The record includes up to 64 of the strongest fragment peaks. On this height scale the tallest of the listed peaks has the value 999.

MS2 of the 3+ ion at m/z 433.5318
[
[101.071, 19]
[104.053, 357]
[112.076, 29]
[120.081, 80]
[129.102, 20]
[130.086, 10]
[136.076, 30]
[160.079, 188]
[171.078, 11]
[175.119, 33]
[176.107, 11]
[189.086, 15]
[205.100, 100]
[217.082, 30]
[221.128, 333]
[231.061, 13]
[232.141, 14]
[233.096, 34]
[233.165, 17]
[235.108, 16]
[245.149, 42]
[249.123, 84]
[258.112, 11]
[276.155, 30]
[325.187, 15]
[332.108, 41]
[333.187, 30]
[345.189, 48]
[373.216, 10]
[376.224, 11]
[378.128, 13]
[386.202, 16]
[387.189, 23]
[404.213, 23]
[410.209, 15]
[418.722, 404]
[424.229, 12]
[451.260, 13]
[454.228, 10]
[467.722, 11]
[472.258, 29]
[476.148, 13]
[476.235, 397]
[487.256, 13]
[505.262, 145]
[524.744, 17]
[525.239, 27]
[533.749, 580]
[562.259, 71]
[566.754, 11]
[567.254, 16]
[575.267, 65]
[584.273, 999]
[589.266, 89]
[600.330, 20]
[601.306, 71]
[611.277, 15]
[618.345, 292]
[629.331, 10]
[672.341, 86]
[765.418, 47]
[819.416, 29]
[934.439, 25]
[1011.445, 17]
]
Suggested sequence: MTDDFAERTGR
Match probability: 0.99
Not ruled out: none found
Mods: none; Error: +1.1 ppm; Share of listed intensity explained: 68%; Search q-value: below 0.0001; Protein: methylmalonyl-CoA mutase (Amuc_1983, B2UNS8); Residues: 572-582; Protein's organism: Akkermansia muciniphila; Observed mass: 1297.574 Da
Peak identities: 104.05: Imm-M; 120.08: Imm-F; 175.12: y1+; 189.09: internal TD-CO; 205.10: a2+; 217.08: internal TD; 231.06: internal DD; 232.14: y2+; 233.10: b2+; 245.15: y4++; 332.11: internal TDD; 333.19: y3+; 345.19: y6++; 378.13: internal DDF; 410.21: y7-NH3++; 418.72: y7++; 467.72: y8-NH3++; 472.26: y4-NH3+; 476.24: y8++; 524.74: y9-H2O++; 525.24: y9-NH3++; 533.75: y9++; 575.27: y10-H2O++; 584.27: y10++; 601.31: y5-NH3+; 672.34: y6-NH3+; 819.42: y7-NH3+; 934.44: y8-NH3+
Looks chimeric with: TFITQEK, 2+, precursor 433.73. Ions: 249.12: b2+; 276.16: y2+; 404.21: y3+; 505.26: y4+; 618.35: y5+; 765.42: y6+

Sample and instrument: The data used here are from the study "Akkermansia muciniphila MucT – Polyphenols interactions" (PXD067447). This one is from Akkermansia muciniphila ATCC BAA-835. Experimental condition: strain: MucT (ATCC BAA-835); material: cells; medium: basal medium; treatment: vehicle control; time: 21 h. Proteins were proteolysed with trypsin. Fragmentation was carried out by HCD, with Orbitrap Exploris 480 as the instrument.